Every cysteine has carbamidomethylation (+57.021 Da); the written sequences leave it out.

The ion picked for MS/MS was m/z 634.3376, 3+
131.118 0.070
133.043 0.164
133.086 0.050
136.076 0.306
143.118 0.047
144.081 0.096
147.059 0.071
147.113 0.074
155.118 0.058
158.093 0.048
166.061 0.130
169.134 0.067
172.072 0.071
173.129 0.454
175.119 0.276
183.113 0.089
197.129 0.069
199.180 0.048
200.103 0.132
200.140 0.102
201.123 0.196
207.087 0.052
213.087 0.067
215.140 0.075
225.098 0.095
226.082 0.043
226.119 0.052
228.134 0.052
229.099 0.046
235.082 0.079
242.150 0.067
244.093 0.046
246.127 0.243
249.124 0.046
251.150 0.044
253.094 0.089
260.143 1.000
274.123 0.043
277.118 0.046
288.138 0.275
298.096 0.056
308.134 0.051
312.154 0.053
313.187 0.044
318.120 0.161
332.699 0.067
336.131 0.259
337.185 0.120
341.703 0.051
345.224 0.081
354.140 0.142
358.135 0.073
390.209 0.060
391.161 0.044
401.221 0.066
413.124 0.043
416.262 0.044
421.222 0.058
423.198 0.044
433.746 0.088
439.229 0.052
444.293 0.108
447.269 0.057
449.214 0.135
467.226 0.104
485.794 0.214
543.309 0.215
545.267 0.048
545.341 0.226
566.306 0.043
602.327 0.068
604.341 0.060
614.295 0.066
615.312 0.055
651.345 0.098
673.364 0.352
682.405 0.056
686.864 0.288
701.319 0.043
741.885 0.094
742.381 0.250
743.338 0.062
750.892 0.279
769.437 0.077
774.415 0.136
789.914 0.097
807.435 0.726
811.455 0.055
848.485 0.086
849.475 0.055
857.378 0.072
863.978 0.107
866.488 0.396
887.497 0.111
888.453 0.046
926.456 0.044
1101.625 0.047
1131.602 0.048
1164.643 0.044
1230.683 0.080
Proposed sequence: [Carbamyl]-MLLQATDDVLRGELQR
Confidence in the match: 99%
Other possibilities: n/a
Chemical formula: C79H137N25O27S
Precursor mass error: +3.8 ppm
Explained intensity: 35%
Protein: Pentraxin-related protein PTX3 (PTX3, P26022)
Location: 72-87
Taxon: Homo sapiens
Identified fragments: [(260.143, "a2"), (807.435, "y14^2"), (686.864, "y12^2"), (750.892, "y13^2"), (175.119, "y1"), (288.138, "b2"), (742.381, "y13-NH3^2"), (543.309, "y9^2"), (485.794, "y8^2"), (863.978, "y15^2"), (651.345, "y11^2"), (741.885, "y13-H2O^2"), (147.059, "a1"), (602.327, "y5"), (401.221, "b3"), (158.093, "y1-NH3"), (313.187, "LQA internal"), (416.262, "y3")]

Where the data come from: Source species: Homo sapiens. Sample conditions: strain: primary adipose-derived stem cells; medium: StemPro E8 serum- and albumin-free medium; time: 24 h preconditioning; method: nanoUPLC C18 reversed phase, Q Exactive Plus, positive mode, label-free. Proteins were proteolysed with trypsin. Fragmentation method: HCD.